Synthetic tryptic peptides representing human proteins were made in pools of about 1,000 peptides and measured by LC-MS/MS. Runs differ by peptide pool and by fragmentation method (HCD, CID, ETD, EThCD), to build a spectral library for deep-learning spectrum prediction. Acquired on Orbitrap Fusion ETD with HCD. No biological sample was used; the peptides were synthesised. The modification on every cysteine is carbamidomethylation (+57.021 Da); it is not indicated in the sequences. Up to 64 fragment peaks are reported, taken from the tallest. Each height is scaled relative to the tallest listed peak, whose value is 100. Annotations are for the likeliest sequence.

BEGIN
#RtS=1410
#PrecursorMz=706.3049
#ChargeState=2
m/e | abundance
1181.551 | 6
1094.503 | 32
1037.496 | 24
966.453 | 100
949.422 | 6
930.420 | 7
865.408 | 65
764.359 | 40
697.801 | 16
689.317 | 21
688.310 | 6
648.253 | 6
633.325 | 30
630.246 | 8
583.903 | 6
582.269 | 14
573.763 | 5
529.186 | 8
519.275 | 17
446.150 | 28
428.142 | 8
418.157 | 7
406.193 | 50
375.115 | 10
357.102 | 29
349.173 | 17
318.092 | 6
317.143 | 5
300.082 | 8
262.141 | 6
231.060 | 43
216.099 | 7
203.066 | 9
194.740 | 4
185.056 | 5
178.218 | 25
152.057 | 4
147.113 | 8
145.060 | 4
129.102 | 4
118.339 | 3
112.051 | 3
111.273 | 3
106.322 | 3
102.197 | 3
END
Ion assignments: 147.113: y1+, 262.141: y2+, 349.173: y3+, 406.193: y4+, 519.275: y5+, 633.325: y6+, 764.359: y7+, 865.408: y8+, 966.453: y9+, 1037.496: y10+, 1094.503: y11+, 1181.551: y12+, 231.060: b2+, 318.092: b3+, 375.115: b4+, 446.150: b5+, 648.253: b7+, 129.102: y1-H2O+, 949.422: y9-NH3+, 582.269: y12-H2O++, 300.082: b3-H2O+, 357.102: b4-H2O+, 428.142: b5-H2O+, 529.186: b6-H2O+, 630.246: b7-H2O+, 203.066: a2+, 418.157: a5+, 697.801: parent-NH3++, 145.060: internal SG, 216.099: internal SGA, 317.143: internal SGAT
Top candidate: DDSGATTMNIGSDK (secure, 99%)
Modifications: none
Monoisotopic mass: 1410.5933 Da
Backbone bonds with an ion: 12 of 13
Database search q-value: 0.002
Stretches of unproven order: none